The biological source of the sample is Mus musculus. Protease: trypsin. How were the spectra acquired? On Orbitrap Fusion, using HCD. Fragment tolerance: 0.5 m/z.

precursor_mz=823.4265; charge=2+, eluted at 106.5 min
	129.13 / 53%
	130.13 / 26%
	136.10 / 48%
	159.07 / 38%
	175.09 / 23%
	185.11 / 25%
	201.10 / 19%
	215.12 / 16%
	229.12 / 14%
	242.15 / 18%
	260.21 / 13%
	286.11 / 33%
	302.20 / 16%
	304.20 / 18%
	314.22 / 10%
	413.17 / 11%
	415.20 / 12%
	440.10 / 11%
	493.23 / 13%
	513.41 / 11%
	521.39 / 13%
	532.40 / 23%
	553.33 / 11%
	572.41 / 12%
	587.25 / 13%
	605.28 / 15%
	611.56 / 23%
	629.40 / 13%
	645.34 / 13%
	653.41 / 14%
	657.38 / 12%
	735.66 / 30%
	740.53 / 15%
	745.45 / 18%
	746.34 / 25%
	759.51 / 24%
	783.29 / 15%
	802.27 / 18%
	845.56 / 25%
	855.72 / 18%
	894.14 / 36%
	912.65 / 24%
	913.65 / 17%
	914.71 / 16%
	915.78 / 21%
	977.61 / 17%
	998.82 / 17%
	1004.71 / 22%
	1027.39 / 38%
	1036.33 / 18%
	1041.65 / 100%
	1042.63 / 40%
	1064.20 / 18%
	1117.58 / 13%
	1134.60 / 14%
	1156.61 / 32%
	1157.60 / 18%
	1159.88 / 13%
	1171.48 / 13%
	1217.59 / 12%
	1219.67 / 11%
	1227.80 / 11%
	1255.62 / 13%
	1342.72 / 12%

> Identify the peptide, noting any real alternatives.
#1 SSEWDPVSLISNALK (99%)

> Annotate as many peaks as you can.
ion	m/z
y_2	260.21
y_5	532.40
y_6	645.34
y_8	845.56
y_10	1041.65
y_10 2+	521.39
y_11	1156.61
y_12	1342.72
b_2	175.09
b_3	304.20
b_5	605.28
y_1-H2O	129.13
y_2-H2O	242.15
y_3-NH3	314.22
y_7-H2O	740.53
b_3-H2O	286.11
b_5-H2O	587.25
b_7-H2O	783.29
immonium W	159.07
y_10 isotope	1042.63
y_11 isotope	1157.60

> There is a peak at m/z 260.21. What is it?
Peak m/z 260.21 -> y_2: the last 2 residues (LK), charge 1+.

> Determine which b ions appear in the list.
b2, b3 and b5.

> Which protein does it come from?
Mitochondrial fission regulator 2 (Mtfr2, Q8VED8), residues 317 to 331.